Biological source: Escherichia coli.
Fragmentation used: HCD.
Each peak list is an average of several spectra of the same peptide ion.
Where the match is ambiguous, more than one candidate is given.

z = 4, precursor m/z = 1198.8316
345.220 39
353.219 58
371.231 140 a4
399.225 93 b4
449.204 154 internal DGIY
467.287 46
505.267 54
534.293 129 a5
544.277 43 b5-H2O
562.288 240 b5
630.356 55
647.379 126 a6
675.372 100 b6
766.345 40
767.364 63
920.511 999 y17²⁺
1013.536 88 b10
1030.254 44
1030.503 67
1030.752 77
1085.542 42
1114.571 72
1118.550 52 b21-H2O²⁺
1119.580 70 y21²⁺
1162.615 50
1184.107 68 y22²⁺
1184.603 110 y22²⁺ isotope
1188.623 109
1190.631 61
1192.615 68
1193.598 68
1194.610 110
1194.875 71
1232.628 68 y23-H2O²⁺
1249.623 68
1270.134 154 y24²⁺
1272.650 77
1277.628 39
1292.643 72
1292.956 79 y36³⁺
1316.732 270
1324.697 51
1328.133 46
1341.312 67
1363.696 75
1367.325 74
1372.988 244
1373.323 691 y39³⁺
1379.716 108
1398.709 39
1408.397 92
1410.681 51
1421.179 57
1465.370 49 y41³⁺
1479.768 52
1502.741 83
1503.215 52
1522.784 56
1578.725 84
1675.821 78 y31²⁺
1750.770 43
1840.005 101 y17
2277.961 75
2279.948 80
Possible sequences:
* LDGIYLPGSPSN(+0.98)VQPHLYGEN(+0.98)GDEPDADPGRDLLSMAIINAALER: 90%
Modified residues: deamidation on N12 and deamidation on N21 | Elemental formula: C208H323N55O73S | Calculated monoisotopic mass: 4791.2974 Da | Matched intensity: 54% | Cleavages seen: 10 of 44 | Protein match: Gamma-glutamyl-gamma-aminobutyrate hydrolase PuuD (puuD, P76038) | Location: 62-106 | Protein's organism: Escherichia coli